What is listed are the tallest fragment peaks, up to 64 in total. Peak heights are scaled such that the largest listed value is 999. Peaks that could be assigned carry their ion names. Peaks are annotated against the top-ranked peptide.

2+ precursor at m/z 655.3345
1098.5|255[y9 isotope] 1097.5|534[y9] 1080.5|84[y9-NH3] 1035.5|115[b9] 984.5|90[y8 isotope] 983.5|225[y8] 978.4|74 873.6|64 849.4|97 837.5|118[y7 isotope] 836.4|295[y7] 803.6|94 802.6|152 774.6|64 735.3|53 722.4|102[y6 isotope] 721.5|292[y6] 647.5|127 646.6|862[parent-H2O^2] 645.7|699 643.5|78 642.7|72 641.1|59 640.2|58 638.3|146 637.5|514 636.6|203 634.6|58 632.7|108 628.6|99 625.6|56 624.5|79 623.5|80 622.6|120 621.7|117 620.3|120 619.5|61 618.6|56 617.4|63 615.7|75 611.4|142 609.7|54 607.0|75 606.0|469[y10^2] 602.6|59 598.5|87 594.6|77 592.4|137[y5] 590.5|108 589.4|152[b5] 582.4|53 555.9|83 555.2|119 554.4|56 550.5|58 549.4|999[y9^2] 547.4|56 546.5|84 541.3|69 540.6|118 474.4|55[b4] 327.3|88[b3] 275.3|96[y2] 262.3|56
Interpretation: VINFDESTEKK
ID confidence: high
Modifications: none
Chemical formula: C57H92N14O21
Theoretical neutral mass: 1308.6561 Da
Matched intensity: 50%
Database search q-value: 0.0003
Measured neutral mass: 1308.654 Da
Order taken from the database: S7-E9

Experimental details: Sample from Magallana gigas. The sample: material: gill mitochondria; extract: phosphoprotein-enriched mitochondrial proteins. The proteins underwent trypsin digestion. MS2 fragmentation method: CID. The fragment scans are low resolution (about ±0.5 m/z).